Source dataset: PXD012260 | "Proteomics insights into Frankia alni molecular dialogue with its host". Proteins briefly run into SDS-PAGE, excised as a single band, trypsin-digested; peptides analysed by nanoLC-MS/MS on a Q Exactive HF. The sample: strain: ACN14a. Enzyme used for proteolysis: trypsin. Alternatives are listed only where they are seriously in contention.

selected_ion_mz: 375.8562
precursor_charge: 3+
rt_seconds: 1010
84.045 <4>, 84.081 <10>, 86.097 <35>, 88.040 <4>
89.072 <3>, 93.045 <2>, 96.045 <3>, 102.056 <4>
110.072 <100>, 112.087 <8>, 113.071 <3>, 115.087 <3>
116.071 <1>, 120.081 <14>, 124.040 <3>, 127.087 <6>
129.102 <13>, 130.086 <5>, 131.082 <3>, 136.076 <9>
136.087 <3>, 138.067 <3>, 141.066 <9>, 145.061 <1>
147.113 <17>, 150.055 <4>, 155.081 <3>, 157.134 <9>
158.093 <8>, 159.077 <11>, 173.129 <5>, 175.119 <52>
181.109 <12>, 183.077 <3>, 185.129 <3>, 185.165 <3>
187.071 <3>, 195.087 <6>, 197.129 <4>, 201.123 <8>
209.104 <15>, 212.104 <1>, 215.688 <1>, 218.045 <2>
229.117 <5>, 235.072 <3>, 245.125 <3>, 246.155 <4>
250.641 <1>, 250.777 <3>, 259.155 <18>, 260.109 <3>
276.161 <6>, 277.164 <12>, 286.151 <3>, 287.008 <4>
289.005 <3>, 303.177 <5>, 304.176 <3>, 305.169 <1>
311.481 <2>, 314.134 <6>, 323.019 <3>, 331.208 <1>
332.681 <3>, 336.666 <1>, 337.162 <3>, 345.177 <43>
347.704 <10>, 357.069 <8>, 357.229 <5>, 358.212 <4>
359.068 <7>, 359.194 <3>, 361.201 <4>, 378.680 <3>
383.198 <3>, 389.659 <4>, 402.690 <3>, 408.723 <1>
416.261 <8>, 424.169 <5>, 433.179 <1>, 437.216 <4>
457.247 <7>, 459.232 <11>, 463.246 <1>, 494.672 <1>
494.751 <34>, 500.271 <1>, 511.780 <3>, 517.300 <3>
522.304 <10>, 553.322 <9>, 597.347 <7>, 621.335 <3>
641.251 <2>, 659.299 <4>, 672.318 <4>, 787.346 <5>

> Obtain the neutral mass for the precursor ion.
Evaluating 3 × (m/z − 1.00728) gives 1124.547 Da.

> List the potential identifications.
  HALDGDRWR [almost certain]

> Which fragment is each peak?
175.12 y1
361.20 y2
517.30 y3
259.16 y3++
345.18 y5++
402.69 y6++
459.23 y7++
494.75 y8++
209.10 b2
437.22 b4
158.09 y1-NH3
500.27 y3-NH3
250.64 y3-NH3++
672.32 y5-NH3
336.67 y5-NH3++
787.35 y6-NH3
304.18 b3-H2O
181.11 a2
157.13 int(AL-CO)
185.13 int(AL)
201.12 int(LD-CO)
229.12 int(LD)
86.10 imm L/I
88.04 imm D
110.07 imm H
112.09 imm R-NH3

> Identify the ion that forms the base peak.
The peak at m/z 110.072 comes from imm H, that is, the immonium ion of histidine.